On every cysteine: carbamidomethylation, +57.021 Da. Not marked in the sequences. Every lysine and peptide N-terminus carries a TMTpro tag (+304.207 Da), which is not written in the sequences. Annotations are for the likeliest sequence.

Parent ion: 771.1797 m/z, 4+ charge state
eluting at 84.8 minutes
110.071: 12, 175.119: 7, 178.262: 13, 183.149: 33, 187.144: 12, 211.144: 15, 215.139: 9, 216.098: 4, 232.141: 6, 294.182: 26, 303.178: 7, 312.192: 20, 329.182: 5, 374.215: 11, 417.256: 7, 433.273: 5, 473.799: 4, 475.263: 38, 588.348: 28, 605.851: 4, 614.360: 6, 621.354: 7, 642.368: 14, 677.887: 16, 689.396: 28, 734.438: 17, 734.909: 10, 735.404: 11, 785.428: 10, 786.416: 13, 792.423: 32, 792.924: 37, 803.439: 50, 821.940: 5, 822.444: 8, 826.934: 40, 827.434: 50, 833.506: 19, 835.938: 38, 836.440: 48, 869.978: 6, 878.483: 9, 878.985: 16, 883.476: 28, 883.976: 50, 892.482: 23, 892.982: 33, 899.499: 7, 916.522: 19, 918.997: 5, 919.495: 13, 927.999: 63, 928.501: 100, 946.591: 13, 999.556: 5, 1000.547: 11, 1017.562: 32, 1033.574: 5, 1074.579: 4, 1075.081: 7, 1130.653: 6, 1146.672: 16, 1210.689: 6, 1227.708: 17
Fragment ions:
110.07	Imm-H
175.12	y1+
183.15	PI-CO internal
187.14	TL-CO internal
211.14	PI internal
215.14	TL internal
216.10	NT internal
232.14	y2+
294.18	PIT-H2O internal
303.18	y3+
312.19	PIT internal
329.18	TLN internal
374.22	y4+
433.27	b1+
475.26	y5+
588.35	y6+
614.36	y12++
621.35	b3+
642.37	b9++
677.89	b10++
689.40	y7+
734.44	b4+
734.91	b11++
785.43	y8-H2O+
786.42	y8-NH3+
792.42	b12++
792.92	b12++ M+1
803.44	y8+
826.93	b13-H2O++
827.43	b13-H2O++ M+1
833.51	b5+
835.94	b13++
836.44	b13++ M+1
883.48	b14-H2O++
883.98	b14-H2O++ M+1
892.48	b14++
892.98	b14++ M+1
899.50	y9-NH3+
916.52	y9+
919.00	b15-H2O++
928.00	b15++
928.50	b15++ M+1
946.59	b6+
999.56	y10-H2O+
1000.55	y10-NH3+
1017.56	y10+
1074.58	b18-H2O++
1075.08	b18-NH3++
1130.65	y11+
1146.67	b8+
1210.69	y12-NH3+
1227.71	y12+
Call: QSTLVIAEHANDSLAPITLNTITAAGR
Posterior probability: 0.99
Other contenders: none found
Modifications: only the fixed ones
Matched intensity: 92%
Protein match: Electron transfer flavoprotein subunit alpha, mitochondrial (Etfa, Q99LC5)
Position in protein: 20-46
Protein's organism: Mus musculus
Specificity: one end was not made by the enzyme

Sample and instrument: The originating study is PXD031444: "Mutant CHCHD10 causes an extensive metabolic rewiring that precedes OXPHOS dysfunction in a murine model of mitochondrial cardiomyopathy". Species sampled: Mus musculus. The protease used was trypsin. The instrument was Orbitrap Fusion Lumos, and the fragmentation method was HCD.